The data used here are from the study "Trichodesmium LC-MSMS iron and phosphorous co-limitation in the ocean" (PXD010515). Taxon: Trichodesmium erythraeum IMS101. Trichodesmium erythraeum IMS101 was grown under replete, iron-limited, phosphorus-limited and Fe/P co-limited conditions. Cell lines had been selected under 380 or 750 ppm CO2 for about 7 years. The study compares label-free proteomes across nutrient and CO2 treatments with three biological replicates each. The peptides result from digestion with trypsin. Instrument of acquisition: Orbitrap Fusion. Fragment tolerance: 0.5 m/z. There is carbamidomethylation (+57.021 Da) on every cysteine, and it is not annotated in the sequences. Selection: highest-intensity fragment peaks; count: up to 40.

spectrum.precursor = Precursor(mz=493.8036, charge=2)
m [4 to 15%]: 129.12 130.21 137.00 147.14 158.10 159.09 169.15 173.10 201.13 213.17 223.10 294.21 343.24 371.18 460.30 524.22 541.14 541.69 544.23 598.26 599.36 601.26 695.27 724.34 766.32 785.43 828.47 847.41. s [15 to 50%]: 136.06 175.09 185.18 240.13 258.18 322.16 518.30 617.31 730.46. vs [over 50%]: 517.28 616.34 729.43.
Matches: {"ASVLVGTLAR": "99%"}
Bond coverage: 6 of 9; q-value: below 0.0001; Taxon: Trichodesmium erythraeum
Identified fragments: 158.10 is y1-NH3+, 159.09 is b2+, 175.09 is y1+, 240.13 is b3-H2O+, 258.18 is b3+, 343.24 is a4+, 371.18 is b4+, 460.30 is y4+, 517.28 is y5+, 518.30 is y5+ isotope, 616.34 is y6+, 617.31 is y6+ isotope, 729.43 is y7+, 730.46 is y7+ isotope, 828.47 is y8+